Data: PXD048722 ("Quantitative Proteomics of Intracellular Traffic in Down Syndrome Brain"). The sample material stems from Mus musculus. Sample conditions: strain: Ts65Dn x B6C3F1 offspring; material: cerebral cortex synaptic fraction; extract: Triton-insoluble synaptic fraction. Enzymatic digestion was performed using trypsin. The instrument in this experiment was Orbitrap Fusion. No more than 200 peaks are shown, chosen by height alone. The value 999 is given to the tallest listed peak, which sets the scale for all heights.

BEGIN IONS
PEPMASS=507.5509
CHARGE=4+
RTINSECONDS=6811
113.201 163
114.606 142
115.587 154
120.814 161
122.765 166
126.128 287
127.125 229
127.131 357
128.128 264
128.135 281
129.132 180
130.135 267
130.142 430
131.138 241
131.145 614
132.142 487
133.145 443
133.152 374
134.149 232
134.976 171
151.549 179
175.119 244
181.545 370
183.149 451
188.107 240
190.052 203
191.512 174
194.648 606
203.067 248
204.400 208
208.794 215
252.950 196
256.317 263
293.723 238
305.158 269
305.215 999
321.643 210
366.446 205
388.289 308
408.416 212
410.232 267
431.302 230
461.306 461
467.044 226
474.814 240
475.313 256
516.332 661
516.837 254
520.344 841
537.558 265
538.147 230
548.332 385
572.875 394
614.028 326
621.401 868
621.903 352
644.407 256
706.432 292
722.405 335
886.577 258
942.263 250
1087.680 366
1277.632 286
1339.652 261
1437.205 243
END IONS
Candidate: SK(tmtpro)SDPIM(ox)LLK(tmtpro)DR (99%)
Modified residues: a TMTpro tag on K2, oxidation on M7 and a TMTpro tag on K10
Precursor error: +0.1 ppm
Matched intensity: 45%
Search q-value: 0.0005
From protein: Pyruvate dehydrogenase E1 component subunit alpha, somatic form, mitochondrial (Pdha1, P35486)
Position in protein: 312-323
Neutral mass: 2026.174 Da
Annotation:
  175.119 y1+
  474.814 y5++
  548.332 y6++
  520.344 b2+
  722.405 b4+
  410.232 b5++
  516.332 y6-CH4SO++
  305.215 cleaved tag
  126.128 reporter ion
  127.125 reporter ion
  127.131 reporter ion
  128.128 reporter ion
  128.135 reporter ion
  129.132 reporter ion
  130.135 reporter ion
  130.142 reporter ion
  131.138 reporter ion
  131.145 reporter ion
  132.142 reporter ion
  133.145 reporter ion
  133.152 reporter ion
  134.149 reporter ion
  475.313 y5++ isotope
  516.837 y6-CH4SO++ isotope